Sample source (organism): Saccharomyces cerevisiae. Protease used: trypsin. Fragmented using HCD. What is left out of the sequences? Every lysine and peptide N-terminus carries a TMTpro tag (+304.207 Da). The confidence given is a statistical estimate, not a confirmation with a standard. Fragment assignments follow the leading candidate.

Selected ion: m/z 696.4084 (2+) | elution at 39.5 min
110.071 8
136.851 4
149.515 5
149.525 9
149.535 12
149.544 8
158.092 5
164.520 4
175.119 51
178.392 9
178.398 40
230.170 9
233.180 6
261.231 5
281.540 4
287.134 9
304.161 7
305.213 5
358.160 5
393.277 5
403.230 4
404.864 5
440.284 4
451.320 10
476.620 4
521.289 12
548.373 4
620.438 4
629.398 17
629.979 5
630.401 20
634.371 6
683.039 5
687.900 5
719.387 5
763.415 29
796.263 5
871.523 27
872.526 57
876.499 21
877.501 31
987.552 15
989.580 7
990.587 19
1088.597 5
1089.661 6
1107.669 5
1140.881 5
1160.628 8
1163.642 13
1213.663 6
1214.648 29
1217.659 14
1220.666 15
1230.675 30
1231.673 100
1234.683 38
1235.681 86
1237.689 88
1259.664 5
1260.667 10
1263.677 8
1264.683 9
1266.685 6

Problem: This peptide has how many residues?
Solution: The peptide is 9 residues long.

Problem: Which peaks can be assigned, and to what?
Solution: [(158.092, "y1-NH3"), (175.119, "y1"), (287.134, "y2-NH3"), (304.161, "y2"), (305.213, "tag ion"), (403.230, "y3"), (521.289, "b2"), (629.398, "y5"), (634.371, "b3"), (687.900, "precursor-NH3^2"), (763.415, "b4"), (871.523, "y7"), (876.499, "b5"), (989.580, "b6")]

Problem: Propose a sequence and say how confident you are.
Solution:
  TDLELLVER	0.99

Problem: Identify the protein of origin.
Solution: 26S proteasome regulatory subunit RPN1 (RPN1, P38764), residues 47 to 55.